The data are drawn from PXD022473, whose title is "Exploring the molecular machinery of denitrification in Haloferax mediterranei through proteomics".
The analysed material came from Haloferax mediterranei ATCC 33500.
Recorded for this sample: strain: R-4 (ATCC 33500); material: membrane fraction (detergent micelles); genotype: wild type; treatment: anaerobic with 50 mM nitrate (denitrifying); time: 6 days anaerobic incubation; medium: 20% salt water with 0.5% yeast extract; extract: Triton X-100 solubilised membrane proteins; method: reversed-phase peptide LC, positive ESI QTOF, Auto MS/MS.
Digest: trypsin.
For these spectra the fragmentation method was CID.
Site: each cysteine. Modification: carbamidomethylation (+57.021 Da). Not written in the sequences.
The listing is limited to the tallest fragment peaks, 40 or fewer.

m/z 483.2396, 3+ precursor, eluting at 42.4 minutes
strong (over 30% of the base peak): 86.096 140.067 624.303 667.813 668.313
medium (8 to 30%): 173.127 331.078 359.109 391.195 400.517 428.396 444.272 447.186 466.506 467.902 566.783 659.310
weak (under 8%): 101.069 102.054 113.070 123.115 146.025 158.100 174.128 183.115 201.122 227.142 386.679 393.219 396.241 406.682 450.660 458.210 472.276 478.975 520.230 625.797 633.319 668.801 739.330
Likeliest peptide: LSDLRDDLESQ(+0.98)R (95%)
Mods: deamidation on Q11; Calculated monoisotopic mass: 1446.6951 Da; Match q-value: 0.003; Source protein: HEAT repeat domain-containing protein (HFX_1018, I3R3C6); Organism: Haloferax mediterranei; Observed mass: 1446.697 Da
Explained peaks: 86.096 (imm. L/I), 102.054 (imm. E), 173.127 (a2), 183.115 (b2-H2O), 201.122 (b2), 391.195 (y3), 520.230 (y4), 566.783 (y9 2+), 624.303 (y10 2+), 633.319 (y5), 659.310 (y11-NH3 2+), 667.813 (y11 2+), 668.313 (y11 2+ 13C)